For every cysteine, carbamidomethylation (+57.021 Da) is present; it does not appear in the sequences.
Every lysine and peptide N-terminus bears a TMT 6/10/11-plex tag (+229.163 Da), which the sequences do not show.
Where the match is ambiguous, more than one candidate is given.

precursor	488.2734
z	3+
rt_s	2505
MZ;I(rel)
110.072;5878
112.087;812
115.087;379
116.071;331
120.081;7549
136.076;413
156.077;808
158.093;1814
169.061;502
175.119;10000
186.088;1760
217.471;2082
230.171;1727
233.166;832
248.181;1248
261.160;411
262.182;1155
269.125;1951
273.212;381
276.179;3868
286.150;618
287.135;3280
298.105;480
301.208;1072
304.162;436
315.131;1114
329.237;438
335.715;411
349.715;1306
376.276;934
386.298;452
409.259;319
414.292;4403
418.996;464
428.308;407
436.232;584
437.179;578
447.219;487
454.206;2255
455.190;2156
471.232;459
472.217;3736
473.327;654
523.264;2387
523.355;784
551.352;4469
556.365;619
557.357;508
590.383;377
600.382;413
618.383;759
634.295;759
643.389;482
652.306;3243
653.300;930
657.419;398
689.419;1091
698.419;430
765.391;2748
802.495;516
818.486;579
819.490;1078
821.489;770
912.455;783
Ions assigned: y1 +R 175.12 | y4 +GGF 436.23 | y5 +S 523.26 | y6 +E 652.31 | y7 +L 765.39 | y8 +F 912.46 | b1 +A 301.21 | b2 +L 414.29 | b3 +H 551.35 | b3++ 276.18 | b4 +F 698.42 | b4++ 349.72 | y1-NH3 158.09 | y6-H2O 634.30 | a1 273.21 | a2 386.30 | a3 523.36 | int FL-CO 233.17 | int FL 261.16 | imm. H 110.07 | imm. R-NH3 112.09 | imm. F 120.08 | intact tag 230.17
Suggested sequence: ALHFLESGGFR [99%]
Mods: only the fixed ones
Formula: C65[13C]4H104N17[15N]O17
Mass error: +3.6 ppm
Share of listed intensity explained: 60%
Backbone bonds with an ion: 8 of 10
Protein: Pyrroline-5-carboxylate reductase 2 (Pycr2, Q6AY23)
Specificity: one end was not made by the enzyme

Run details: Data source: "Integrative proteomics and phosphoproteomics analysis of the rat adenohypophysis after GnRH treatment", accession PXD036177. Source species: Rattus norvegicus. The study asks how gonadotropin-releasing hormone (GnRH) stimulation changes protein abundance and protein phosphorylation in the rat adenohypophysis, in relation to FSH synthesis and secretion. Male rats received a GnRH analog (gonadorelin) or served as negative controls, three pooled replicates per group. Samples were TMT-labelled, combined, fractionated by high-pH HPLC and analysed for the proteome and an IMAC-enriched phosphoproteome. Recorded for this sample: material: adenohypophysis; multiplexed conditions: negative control and GnRH (gonadorelin) treated. The digesting enzyme was trypsin. Instrument and fragmentation method: Q Exactive HF, HCD.